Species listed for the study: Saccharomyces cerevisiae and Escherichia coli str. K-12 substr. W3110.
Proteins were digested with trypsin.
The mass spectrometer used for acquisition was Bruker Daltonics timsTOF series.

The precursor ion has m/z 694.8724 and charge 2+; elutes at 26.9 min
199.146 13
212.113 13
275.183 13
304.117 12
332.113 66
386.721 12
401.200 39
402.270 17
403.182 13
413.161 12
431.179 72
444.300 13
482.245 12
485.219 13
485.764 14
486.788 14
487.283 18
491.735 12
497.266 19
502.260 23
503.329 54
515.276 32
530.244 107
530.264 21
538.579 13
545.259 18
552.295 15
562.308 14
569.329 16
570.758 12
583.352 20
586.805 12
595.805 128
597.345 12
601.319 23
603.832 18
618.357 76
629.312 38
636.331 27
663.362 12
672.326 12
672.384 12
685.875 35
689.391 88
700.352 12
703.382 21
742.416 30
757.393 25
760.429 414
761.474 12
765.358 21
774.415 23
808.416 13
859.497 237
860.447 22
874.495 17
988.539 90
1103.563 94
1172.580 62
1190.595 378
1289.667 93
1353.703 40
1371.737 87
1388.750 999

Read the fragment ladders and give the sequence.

A neutral mass of 1387.730 Da follows from the precursor at m/z 694.8724 with charge 2+.

Starting from water plus a proton (19.018), the y series reads from the C-terminus:
y? 503.329: +484.311 = a gap that this step does not resolve
y? 618.357: +115.028 = D
y? 689.391: +71.034 = A
y? 760.429: +71.038 = A
y? 859.497: +99.068 = V
y? 988.539: +129.042 = E
y? 1103.563: +115.024 = D
y? 1190.595: +87.032 = S
y? 1289.667: +99.072 = V
From the end of the y ladder to the whole peptide (MH+): 99.07 = V

The b-ion series, read from the N-terminus, with a start of 1.007 (one proton):
b2 199.146: +198.139 = a gap consistent with V + V
b4 401.200: +202.054 = a mass that would fit D + S
b5 530.244: +129.044 = E
b6 629.312: +99.068 = V
b7 700.352: +71.040 = A

Together the steps give VVSDEVAAD{484.311}, with each open stretch written as its mass.

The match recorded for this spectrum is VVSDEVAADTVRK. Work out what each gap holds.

TVRK weighs 484.312, for the gap of 484.311.
Whole peptide: calculated 1387.731 Da, measured 1387.730.

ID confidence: 0.99
Fragment annotation:
- y7, 760.429
- y11, 1190.595
- y8, 859.497
- y11++, 595.805
- b5, 530.244
- y10, 1103.563
- y12, 1289.667
- y9, 988.539
- y6, 689.391
- y5, 618.357
- internal VSDE, 431.179
- y11-H2O, 1172.580
- y4, 503.329
- b4, 401.200
- b6, 629.312
- precursor-H2O++, 685.875
- y7-H2O, 742.416
- y12-H2O++, 636.331
- y5-NH3, 601.319
- y10++, 552.295
- y9-H2O++, 485.764
- b2, 199.146
- b7, 700.352
- y11-H2O++, 586.805